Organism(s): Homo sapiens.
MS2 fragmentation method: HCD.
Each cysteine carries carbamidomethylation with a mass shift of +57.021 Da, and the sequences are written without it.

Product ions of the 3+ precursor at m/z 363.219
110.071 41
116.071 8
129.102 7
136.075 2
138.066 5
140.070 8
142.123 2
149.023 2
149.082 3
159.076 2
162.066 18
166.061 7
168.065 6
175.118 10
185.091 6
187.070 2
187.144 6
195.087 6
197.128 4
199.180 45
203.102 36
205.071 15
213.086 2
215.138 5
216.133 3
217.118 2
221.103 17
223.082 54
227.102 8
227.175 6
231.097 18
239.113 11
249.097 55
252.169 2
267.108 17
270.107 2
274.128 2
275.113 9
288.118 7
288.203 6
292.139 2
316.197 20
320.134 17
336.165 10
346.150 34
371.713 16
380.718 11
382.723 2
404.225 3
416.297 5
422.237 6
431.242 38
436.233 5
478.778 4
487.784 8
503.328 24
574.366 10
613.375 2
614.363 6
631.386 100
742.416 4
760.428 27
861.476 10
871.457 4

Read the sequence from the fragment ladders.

Precursor at m/z 363.219 and 3+, hence neutral mass 1086.635 Da.

In the y series, reading runs from the C-terminus and begins at water plus a proton (19.018):
y2 288.203: +269.185 = perhaps L/I + R (order unknown)
y3 416.297: +128.094 = K
y4 503.328: +87.031 = S
y5 574.366: +71.038 = A
y6 631.386: +57.020 = G
y7 760.428: +129.042 = E
y8 861.476: +101.048 = T
From the last y ion to the whole peptide (MH+): 226.17 = a mass that would fit L/I + L/I

The steps fix <226.17>TEGASK<269.185>, where a mass stands for residues that they leave open.

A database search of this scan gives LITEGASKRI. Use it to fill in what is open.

- LI: calculated 226.168, observed 226.17
- RI: calculated 269.185, observed 269.185
The whole peptide comes to 1086.640 Da, against 1086.635 measured.

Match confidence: 0.99
Peak labels:
- 159.076: internal AS
- 187.070: internal EG
- 187.144: internal IT-CO
- 197.128: internal IT-H2O
- 199.180: a2
- 203.102: internal TE-CO
- 213.086: internal TE-H2O
- 215.138: internal IT
- 216.133: internal SK
- 227.175: b2
- 231.097: internal TE
- 252.169: y4 2+
- 270.107: internal TEG-H2O
- 288.118: internal TEG
- 288.203: y2
- 316.197: y6 2+
- 371.713: y7-H2O 2+
- 380.718: y7 2+
- 416.297: y3
- 422.237: y8-H2O 2+
- 431.242: y8 2+
- 478.778: b9 2+
- 487.784: y9 2+
- 503.328: y4
- 574.366: y5
- 613.375: y6-H2O
- 614.363: y6-NH3
- 631.386: y6
- 742.416: y7-H2O
- 760.428: y7
- 861.476: y8